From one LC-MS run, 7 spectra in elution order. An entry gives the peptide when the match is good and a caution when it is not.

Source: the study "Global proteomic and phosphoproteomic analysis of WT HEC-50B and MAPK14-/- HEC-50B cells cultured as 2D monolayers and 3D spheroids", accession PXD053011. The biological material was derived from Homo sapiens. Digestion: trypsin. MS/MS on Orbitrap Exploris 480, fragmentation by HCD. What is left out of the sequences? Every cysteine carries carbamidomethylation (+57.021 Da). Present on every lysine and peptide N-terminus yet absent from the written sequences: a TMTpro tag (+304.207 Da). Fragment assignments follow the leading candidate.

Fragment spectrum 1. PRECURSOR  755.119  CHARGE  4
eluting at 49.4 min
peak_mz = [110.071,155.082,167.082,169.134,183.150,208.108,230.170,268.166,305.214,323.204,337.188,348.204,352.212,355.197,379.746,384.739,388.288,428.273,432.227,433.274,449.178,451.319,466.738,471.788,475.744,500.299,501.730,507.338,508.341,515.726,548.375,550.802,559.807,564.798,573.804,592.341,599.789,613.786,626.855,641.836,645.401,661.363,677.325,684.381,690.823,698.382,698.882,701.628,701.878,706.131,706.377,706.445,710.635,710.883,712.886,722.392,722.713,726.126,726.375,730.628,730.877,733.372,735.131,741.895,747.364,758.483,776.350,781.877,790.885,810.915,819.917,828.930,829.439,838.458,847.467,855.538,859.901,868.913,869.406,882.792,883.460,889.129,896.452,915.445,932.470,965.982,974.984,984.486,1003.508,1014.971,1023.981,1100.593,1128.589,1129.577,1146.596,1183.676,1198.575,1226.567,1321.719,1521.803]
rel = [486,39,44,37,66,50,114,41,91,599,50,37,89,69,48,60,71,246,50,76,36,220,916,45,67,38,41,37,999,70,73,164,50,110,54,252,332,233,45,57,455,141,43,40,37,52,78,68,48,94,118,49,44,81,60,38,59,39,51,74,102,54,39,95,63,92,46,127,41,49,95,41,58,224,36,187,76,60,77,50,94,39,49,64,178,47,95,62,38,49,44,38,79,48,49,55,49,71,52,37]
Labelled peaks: {"H immonium": 110.071, "internal PG": 155.082, "internal PGL": 268.166, "cleaved tag": 305.214, "y3++": 323.204, "internal PLH": 348.204, "b4++": 352.212, "internal PGLS": 355.197, "y4++": 379.746, "y5++": 428.273, "b5++": 432.227, "b1+": 433.274, "y1+": 451.319, "b6-H3PO4++": 466.738, "y6++": 471.788, "y7++": 500.299, "y2+": 508.341, "b6++": 515.726, "b8-H3PO4++": 564.798, "y9++": 592.341, "b8++": 613.786, "y10-H3PO4++": 626.855, "b10-H3PO4++": 641.836, "y3+": 645.401, "b10++": 690.823, "b11-H3PO4++": 698.382, "b11-H3PO4++ isotope": 698.882, "parent-H3PO4++++": 730.628, "parent-H3PO4++++ isotope": 730.877, "b12-H3PO4++": 741.895, "b11++": 747.364, "y4+": 758.483, "b12-H2O++": 781.877, "b12++": 790.885, "y15-H3PO4++": 847.467, "y5+": 855.538, "b14-H3PO4++": 868.913, "y15++": 896.452, "b6-H3PO4+": 932.470, "b8-H3PO4+": 1128.589, "y9+": 1183.676, "a8+": 1198.575, "b8+": 1226.567}
Peptide candidates: {"QGGRCS(ph)PVPGLSSS(ph)PSGSPLHGK": 0.95}
Explained intensity: 64%

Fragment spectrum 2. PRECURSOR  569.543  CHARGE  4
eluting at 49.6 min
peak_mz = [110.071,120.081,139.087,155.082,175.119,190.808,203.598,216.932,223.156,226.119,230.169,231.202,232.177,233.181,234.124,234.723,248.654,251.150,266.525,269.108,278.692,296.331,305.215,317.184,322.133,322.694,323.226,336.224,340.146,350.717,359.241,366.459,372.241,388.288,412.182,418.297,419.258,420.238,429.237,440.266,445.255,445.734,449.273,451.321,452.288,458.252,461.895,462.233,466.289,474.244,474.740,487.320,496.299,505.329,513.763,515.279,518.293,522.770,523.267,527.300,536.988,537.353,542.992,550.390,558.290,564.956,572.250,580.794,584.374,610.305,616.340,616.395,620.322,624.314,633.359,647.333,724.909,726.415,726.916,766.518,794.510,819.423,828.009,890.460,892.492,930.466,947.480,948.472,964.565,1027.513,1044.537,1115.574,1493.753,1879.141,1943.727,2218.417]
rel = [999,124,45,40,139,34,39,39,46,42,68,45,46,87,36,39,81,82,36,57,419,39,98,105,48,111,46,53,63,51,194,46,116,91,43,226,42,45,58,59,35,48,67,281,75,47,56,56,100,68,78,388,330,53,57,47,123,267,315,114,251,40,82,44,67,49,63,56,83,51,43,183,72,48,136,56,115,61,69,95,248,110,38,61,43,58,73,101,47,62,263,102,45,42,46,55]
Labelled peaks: {"H immonium": 110.071, "internal PG": 155.082, "y1+": 175.119, "internal LH-CO": 223.156, "internal APG": 226.119, "y4++": 248.654, "internal LH": 251.150, "internal HM": 269.108, "cleaved tag": 305.215, "y5++": 317.184, "internal HMA": 340.146, "y3+": 359.241, "internal PGAGE": 412.182, "b1+": 418.297, "internal PPLH": 445.255, "y8++": 445.734, "y13+++": 461.895, "y13+++ isotope": 462.233, "b6-H3PO4++": 466.289, "y9++": 474.244, "b2-H3PO4+": 487.320, "y4+": 496.299, "y10-H2O++": 513.763, "b6++": 515.279, "y10++": 522.770, "y10++ isotope": 523.267, "y11++": 558.290, "b7++": 580.794, "b3-H3PO4+": 584.374, "y5+": 633.359, "internal PPLHMA": 647.333, "b5-H3PO4+": 794.510, "y7+": 819.423, "y8+": 890.460, "b5+": 892.492, "y9+": 947.480, "y10-NH3+": 1027.513, "y10+": 1044.537, "y11+": 1115.574}
Peptide candidates: {"LS(ph)PPLHMAPGAGEHHLAR": 0.99}
Explained intensity: 55%

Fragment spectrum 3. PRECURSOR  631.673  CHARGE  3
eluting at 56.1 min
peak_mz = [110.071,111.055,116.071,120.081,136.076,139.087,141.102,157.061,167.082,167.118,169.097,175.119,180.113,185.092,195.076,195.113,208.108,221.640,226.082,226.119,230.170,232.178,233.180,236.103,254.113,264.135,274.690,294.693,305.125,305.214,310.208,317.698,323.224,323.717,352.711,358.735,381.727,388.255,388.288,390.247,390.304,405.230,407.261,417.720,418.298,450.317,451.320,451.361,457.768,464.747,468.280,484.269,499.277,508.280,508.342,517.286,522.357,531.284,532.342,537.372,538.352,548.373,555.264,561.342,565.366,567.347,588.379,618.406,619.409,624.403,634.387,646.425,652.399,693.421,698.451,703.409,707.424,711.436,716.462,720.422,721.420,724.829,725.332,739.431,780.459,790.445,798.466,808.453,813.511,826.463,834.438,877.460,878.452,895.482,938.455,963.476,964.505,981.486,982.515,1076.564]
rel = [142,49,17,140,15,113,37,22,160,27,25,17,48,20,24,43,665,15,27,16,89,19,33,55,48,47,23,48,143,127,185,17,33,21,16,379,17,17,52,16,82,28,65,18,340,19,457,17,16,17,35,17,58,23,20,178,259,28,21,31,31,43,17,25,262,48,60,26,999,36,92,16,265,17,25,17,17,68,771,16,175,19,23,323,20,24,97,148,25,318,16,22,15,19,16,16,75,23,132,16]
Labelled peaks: {"F immonium": 120.081, "internal PA-CO": 141.102, "internal PP-CO": 167.118, "internal PA": 169.097, "internal PP": 195.113, "cleaved tag": 305.214, "y3++": 310.208, "y4++": 358.735, "a1+": 390.304, "y5++": 407.261, "b1+": 418.298, "y1+": 451.320, "y2+": 522.357, "a2+": 537.372, "b2+": 565.366, "y3+": 619.409, "a3+": 624.403, "b3-H2O+": 634.387, "b3+": 652.399, "y4-H2O+": 698.451, "a4+": 711.436, "y4+": 716.462, "b4-H2O+": 721.420, "b4+": 739.431, "a5+": 798.466, "b5-H2O+": 808.453, "y5+": 813.511, "b5+": 826.463, "b6-H2O+": 895.482, "b7-H3PO4+": 982.515}
Peptide candidates: {"LFSSSSS(ph)PPPAK": 0.85, "LFSSSS(ph)SPPPAK": 0.10}
Positional isomers that this scan does not fully resolve.
Explained intensity: 65%

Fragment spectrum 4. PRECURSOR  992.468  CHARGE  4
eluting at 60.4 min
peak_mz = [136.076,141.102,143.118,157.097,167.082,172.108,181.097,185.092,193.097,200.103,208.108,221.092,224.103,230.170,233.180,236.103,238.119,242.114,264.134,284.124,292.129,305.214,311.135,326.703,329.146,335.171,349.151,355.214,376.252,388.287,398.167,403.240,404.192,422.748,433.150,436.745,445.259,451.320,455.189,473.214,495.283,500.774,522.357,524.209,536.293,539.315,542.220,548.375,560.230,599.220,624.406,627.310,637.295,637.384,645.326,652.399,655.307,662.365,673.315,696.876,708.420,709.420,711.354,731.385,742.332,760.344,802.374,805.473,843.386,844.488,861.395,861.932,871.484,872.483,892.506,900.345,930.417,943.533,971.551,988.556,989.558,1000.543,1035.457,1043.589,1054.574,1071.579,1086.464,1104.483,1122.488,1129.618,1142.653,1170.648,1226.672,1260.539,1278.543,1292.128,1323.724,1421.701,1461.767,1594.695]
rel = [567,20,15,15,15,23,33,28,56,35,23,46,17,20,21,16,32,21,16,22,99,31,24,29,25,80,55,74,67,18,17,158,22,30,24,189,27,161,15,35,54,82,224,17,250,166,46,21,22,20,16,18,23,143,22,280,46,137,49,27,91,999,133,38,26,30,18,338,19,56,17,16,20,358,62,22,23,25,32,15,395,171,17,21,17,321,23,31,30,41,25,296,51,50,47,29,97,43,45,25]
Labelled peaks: {"Y immonium": 136.076, "internal PS-CO": 157.097, "internal PS-H2O": 167.082, "internal QA-CO": 172.108, "internal PS": 185.092, "internal GY-CO": 193.097, "internal QA": 200.103, "internal GY": 221.092, "internal PSG-H2O": 224.103, "internal PSG": 242.114, "internal YQ-CO": 264.134, "internal PAD": 284.124, "internal YQ": 292.129, "cleaved tag": 305.214, "internal PSGS": 329.146, "internal GYQ": 349.151, "b1+": 376.252, "y5++": 403.240, "internal PPGT(ph)": 433.150, "y1+": 451.320, "y7++": 495.283, "y2+": 522.357, "b2+": 539.315, "a3+": 624.406, "y3+": 637.384, "b3+": 652.399, "y11-H3PO4++": 662.365, "y4+": 708.420, "b4+": 709.420, "y11++": 711.354, "y5+": 805.473, "a5+": 844.488, "b5+": 872.483, "y6+": 892.506, "y7-H2O+": 971.551, "y7+": 989.558, "b6+": 1000.543, "a7+": 1043.589, "b7+": 1071.579, "y9-H3PO4+": 1129.618, "a8+": 1142.653, "b8+": 1170.648, "y10-H3PO4+": 1226.672, "y11-H3PO4+": 1323.724, "y11+": 1421.701}
Peptide candidates: {"AYLGYQAVPSGSSGSLSTSSSSS(ph)PPGT(ph)PSPADAK": 0.20, "AYLGYQAVPS(ph)GSSGSLSTSSSSSPPGT(ph)PSPADAK": 0.10, "AYLGYQAVPSGS(ph)SGSLSTSSSSSPPGT(ph)PSPADAK": 0.10, "AYLGYQAVPSGSSGS(ph)LSTSSSSSPPGT(ph)PSPADAK": 0.10}
Positional isomers that this scan does not fully resolve.

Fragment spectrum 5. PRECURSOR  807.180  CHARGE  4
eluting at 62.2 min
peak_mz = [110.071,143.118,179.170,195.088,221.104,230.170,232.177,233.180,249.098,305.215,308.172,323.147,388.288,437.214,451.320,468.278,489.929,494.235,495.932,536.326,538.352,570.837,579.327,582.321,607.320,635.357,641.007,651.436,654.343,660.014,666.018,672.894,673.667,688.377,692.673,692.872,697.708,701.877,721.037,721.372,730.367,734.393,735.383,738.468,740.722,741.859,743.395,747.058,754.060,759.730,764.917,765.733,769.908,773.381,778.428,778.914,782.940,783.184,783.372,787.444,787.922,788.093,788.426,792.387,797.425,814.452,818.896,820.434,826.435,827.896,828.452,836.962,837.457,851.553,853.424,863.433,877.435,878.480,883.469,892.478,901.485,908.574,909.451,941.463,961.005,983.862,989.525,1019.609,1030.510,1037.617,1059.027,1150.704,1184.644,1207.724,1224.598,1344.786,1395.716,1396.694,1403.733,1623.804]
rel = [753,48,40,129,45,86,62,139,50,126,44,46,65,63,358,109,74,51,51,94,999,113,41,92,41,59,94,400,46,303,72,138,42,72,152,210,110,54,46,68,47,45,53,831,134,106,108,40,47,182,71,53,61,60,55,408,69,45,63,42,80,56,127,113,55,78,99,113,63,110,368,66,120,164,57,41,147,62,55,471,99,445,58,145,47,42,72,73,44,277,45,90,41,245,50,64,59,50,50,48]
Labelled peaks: {"H immonium": 110.071, "internal HG": 195.088, "cleaved tag": 305.215, "internal HGL": 308.172, "internal QHG": 323.147, "internal HGLE": 437.214, "y1+": 451.320, "b1+": 468.278, "b4++": 536.326, "y2+": 538.352, "b5-H3PO4++": 570.837, "b2+": 582.321, "b6-H3PO4++": 635.357, "y3+": 651.436, "y10++": 672.894, "b12+++": 673.667, "b13+++": 692.673, "b7-H3PO4++": 692.872, "b14+++": 730.367, "y4+": 738.468, "b7++": 741.859, "b8-H3PO4++": 743.395, "b15+++": 773.381, "b9-H3PO4++": 778.914, "b8-H2O++": 783.372, "b8++": 792.387, "b9-H2O++": 818.896, "b9++": 827.896, "b10-H3PO4++": 828.452, "y5+": 851.553, "b10++": 877.435, "b11-H3PO4++": 892.478, "y6+": 908.574, "b11++": 941.463, "b12-H3PO4++": 961.005, "b13-H3PO4++": 989.525, "y7-H2O+": 1019.609, "y7+": 1037.617, "y8+": 1150.704, "y9+": 1207.724, "y10+": 1344.786}
Peptide candidates: {"YNGKS(ph)EDTAVQHGLEGLSISK": 0.99}
Explained intensity: 67%

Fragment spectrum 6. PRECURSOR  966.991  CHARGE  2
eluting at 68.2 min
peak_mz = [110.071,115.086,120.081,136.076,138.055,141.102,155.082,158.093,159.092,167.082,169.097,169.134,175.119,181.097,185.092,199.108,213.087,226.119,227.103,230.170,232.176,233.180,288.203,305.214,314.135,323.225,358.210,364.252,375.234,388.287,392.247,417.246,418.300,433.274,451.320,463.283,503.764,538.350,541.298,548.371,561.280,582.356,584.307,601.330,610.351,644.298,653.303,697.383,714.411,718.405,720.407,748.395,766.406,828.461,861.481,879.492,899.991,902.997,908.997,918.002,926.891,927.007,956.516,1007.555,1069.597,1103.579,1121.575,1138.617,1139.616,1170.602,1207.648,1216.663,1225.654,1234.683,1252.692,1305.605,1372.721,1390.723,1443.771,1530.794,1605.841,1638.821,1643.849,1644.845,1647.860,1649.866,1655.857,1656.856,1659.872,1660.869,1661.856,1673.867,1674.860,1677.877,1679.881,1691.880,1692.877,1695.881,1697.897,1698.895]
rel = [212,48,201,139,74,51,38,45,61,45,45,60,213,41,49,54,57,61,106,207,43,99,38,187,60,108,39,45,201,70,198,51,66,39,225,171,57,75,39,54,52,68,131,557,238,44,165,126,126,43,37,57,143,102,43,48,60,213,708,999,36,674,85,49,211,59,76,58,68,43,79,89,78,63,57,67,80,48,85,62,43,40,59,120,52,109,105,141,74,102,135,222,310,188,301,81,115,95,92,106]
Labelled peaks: {"F immonium": 120.081, "y1-NH3+": 158.093, "y1+": 175.119, "y2+": 288.203, "cleaved tag": 305.214, "internal PES": 314.135, "y3-NH3+": 358.210, "a1+": 364.252, "y3+": 375.234, "b1+": 392.247, "b2+": 463.283, "a3+": 582.356, "y5-NH3+": 584.307, "y5+": 601.330, "b3+": 610.351, "b4+": 697.383, "y6+": 714.411, "b5-H3PO4+": 766.406, "y7+": 828.461, "b6-H3PO4+": 879.492, "parent-H3PO4++": 918.002, "y8+": 956.516, "b7-H3PO4+": 1007.555, "y9+": 1069.597, "y10-H3PO4+": 1138.617, "y10-H3PO4+ isotope": 1139.616, "y11-H3PO4+": 1225.654, "b9-H3PO4+": 1234.683, "y12-H3PO4+": 1372.721}
Peptide candidates: {"SAFSS(ph)LQNIPESLR": 0.99}
Explained intensity: 38%

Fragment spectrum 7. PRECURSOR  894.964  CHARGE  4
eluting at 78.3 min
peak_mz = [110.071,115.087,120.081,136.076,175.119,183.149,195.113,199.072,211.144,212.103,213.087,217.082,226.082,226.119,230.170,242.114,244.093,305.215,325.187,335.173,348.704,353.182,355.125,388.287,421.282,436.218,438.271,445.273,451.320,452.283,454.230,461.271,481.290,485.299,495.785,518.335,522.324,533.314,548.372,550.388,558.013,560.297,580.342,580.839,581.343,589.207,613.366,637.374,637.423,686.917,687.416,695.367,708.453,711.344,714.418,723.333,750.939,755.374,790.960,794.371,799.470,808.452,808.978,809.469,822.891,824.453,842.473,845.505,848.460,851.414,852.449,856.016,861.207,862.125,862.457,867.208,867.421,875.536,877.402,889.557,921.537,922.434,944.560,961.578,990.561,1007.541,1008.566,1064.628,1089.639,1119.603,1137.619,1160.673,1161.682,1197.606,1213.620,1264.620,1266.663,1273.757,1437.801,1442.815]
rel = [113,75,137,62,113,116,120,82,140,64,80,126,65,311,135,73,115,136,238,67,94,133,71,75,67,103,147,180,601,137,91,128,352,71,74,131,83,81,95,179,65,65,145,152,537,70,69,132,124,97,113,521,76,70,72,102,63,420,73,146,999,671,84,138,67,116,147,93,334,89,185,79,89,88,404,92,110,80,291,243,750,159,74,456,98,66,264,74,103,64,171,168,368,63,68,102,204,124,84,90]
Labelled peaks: {"F immonium": 120.081, "internal LP-CO": 183.149, "internal SE-H2O": 199.072, "internal LP": 211.144, "internal SE": 217.082, "internal PQ": 226.119, "internal QD": 244.093, "cleaved tag": 305.215, "internal PQV": 325.187, "internal LPQV": 438.271, "y1+": 451.320, "b1+": 452.283, "y6-H3PO4++": 481.290, "b2+": 580.342, "y8-H3PO4++": 580.839, "y10-H3PO4++": 686.917, "y10-H3PO4++ isotope": 687.416, "b3+": 695.367, "y11-H3PO4++": 750.939, "y12-H3PO4++": 799.470, "b4+": 808.452, "y12++": 848.460, "y13-H3PO4++": 856.016, "b5+": 921.537, "y6-H3PO4+": 961.578, "b6-H2O+": 990.561, "b6+": 1008.566, "y7-H3PO4+": 1089.639, "b7-H2O+": 1119.603, "b7+": 1137.619, "y8-H3PO4+": 1160.673, "b8+": 1266.663, "y9-H3PO4+": 1273.757}
Peptide candidates: {"FQDLLSEENESTALPQVLAQPS(ph)TSRK": 0.60, "FQDLLSEENESTALPQVLAQPSTS(ph)RK": 0.25, "FQDLLSEENESTALPQVLAQPST(ph)SRK": 0.15}
Positional isomers that this scan does not fully resolve.